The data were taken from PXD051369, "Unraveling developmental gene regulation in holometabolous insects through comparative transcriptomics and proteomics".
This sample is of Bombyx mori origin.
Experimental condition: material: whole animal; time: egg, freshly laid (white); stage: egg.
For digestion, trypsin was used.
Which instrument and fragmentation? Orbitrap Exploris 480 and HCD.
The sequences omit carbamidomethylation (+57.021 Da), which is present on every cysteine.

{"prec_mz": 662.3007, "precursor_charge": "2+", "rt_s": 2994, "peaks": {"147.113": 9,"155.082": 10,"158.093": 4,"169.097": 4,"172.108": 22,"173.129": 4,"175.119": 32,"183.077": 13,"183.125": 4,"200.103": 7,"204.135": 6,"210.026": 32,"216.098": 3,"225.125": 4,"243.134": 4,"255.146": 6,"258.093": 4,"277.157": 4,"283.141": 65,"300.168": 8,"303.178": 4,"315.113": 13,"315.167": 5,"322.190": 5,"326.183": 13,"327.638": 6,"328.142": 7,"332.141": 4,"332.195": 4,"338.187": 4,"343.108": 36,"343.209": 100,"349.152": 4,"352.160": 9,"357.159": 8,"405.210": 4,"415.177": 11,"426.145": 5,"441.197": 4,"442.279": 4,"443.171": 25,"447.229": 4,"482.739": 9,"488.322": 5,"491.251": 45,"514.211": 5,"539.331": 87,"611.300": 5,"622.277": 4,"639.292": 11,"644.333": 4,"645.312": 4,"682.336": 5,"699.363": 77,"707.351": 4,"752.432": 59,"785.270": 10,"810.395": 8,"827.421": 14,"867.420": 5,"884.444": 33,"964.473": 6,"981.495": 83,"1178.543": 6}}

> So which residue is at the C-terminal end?
Arginine (R).

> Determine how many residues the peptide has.
The peptide has 12 residues.

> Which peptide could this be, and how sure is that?
(pyro)-QACPGQCPVPAR (confidence 99%)

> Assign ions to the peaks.
343.209 = y(3) | 539.331 = y(5) | 981.495 = y(9) | 699.363 = y(6) | 283.141 = int. PGQ | 491.251 = y(9)²⁺ | 343.108 = b(3) | 884.444 = y(8) | 175.119 = y(1) | 443.171 = int. CPGQ | 827.421 = y(7) | 315.113 = a(3) | 326.183 = y(3)-NH3 | 183.077 = b(2) | 639.292 = int. PGQCPV | 155.082 = a(2) | 785.270 = b(7) | 482.739 = y(9)-NH3²⁺ | 357.159 = int. CPV | 810.395 = y(7)-NH3 | 964.473 = y(9)-NH3 | 867.420 = y(8)-NH3 | 682.336 = y(6)-NH3 | 158.093 = y(1)-NH3 | 442.279 = y(4) | 169.097 = int. PA | 258.093 = int. CP

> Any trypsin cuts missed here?
It has none.

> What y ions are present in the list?
y1, y3, y4, y5, y6, y7, y8 and y9.

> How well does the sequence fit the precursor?
A theoretical m/z of 662.3003 puts the error at +0.7 ppm.

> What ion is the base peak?
m/z 343.209 represents y(3), namely the last 3 residues (PAR), charge 1+.